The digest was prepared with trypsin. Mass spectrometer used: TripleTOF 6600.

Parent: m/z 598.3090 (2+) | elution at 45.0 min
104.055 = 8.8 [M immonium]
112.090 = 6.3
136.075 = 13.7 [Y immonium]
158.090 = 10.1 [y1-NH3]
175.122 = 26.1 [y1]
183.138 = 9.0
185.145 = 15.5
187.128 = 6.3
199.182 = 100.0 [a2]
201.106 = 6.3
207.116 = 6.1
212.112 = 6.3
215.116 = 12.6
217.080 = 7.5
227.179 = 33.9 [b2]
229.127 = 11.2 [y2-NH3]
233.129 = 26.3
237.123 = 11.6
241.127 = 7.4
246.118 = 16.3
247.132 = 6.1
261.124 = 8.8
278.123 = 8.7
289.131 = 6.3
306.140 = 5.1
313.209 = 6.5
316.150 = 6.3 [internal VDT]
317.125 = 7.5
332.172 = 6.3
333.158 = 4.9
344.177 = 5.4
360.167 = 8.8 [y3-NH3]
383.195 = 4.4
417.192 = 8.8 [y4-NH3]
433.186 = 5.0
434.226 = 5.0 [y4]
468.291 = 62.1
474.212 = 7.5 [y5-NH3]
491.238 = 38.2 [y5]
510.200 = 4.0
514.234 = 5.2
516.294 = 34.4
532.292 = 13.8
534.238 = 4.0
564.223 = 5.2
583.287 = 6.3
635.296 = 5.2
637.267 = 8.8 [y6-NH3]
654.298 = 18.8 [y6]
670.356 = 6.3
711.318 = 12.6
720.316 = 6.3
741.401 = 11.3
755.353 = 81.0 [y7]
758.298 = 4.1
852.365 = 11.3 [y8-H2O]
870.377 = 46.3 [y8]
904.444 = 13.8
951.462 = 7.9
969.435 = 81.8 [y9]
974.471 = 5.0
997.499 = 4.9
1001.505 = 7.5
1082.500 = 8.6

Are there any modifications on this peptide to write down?
No, none.

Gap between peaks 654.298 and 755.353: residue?
The gap amounts to 101.055; the matching residue is threonine (T) at residue mass 101.048.

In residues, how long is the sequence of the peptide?
Residues: 11.

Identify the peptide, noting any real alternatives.
IIVDTYGGMAR
Confidence in the match: 0.99
Could also be: none in contention